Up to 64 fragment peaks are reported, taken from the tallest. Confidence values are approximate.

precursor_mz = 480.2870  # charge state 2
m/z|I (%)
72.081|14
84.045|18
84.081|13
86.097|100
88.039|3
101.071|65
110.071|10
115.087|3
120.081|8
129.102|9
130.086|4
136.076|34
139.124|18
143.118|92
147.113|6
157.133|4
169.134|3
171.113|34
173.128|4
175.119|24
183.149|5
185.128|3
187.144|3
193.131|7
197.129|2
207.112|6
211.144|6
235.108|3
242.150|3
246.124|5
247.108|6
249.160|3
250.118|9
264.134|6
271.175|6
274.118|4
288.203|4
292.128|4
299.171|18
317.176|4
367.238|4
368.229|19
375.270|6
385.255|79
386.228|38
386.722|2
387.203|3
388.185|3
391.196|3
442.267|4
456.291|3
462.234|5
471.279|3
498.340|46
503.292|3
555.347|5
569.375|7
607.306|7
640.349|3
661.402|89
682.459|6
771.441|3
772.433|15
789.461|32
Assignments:
86.097 imm(L/I)
136.076 imm(Y)
175.119 y1
250.118 a2
569.375 y5
682.459 y6
456.291 y4
471.279 prec-H2O++
391.196 b3
Sequences that fit:
1. NYILLAPR [80%]
2. NYILALPR [10%]
Two adjacent residues could be the other way round.
Precursor neutral mass: 958.559 Da

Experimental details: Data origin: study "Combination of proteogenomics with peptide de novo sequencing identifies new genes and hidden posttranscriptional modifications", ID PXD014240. Material from Sordaria macrospora was analysed. Conditions of this sample: strain: R19027 (wild type); genotype: wild type; genome: PRJNA391581; material: mycelium; time: 7 days; medium: BMM liquid medium; method: trypsin digestion, pH 8. The digest was prepared with trypsin.